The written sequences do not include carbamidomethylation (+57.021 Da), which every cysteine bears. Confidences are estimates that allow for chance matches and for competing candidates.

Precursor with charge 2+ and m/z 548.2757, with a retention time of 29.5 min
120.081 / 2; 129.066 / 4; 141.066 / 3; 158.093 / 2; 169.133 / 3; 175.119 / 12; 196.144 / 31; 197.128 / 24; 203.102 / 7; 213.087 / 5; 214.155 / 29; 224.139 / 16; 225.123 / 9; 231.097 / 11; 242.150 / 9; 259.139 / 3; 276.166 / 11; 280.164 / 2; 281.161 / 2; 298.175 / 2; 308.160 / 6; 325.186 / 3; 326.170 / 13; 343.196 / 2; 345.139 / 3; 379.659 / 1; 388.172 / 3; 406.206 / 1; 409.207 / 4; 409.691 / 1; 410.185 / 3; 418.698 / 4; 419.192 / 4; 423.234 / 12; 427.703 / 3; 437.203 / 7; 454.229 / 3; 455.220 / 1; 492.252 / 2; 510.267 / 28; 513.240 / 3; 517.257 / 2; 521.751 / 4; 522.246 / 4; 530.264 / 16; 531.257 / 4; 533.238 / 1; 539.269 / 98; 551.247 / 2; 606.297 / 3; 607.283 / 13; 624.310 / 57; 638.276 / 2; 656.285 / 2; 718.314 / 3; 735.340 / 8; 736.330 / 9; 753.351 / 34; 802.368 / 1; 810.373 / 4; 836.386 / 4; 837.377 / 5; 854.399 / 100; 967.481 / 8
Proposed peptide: QLTENSFTR
Match confidence: confident
Molecular formula: C46H74N14O17 | Monoisotopic mass: 1094.5356 Da | Mass error: +1.1 ppm | Protein match: DNA polymerase subunit gamma-2 (POLG2, Q9UHN1) | Residues: 355-363 | Species: Homo sapiens | Precursor neutral mass: 1094.537 Da | Order taken from the database: none
Fragment matches: 854.399 = y7, 539.269 = parent-H2O(2+), 624.310 = y5, 753.351 = y6, 214.155 = a2, 510.267 = y4, 224.139 = b2-H2O, 607.283 = y5-NH3, 326.170 = b3-NH3, 175.119 = y1, 423.234 = y3, 231.097 = internal-TE, 276.166 = y2, 225.123 = b2-NH3, 736.330 = y6-NH3, 242.150 = b2, 967.481 = y8, 735.340 = y6-H2O, 203.102 = internal-TE-CO, 837.377 = y7-NH3, 213.087 = internal-TE-H2O, 419.192 = y7-NH3(2+), 836.386 = y7-H2O, 418.698 = y7-H2O(2+), 325.186 = b3-H2O, 259.139 = y2-NH3, 606.297 = y5-H2O, 454.229 = b4-H2O, 427.703 = y7(2+), 345.139 = internal-TEN, 120.081 = F immonium, 656.285 = b6-NH3, 158.093 = y1-NH3, 343.196 = b3, 492.252 = y4-H2O, 406.206 = y3-NH3, 802.368 = b7-H2O

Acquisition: Organism(s): Homo sapiens. The data were collected using HCD fragmentation.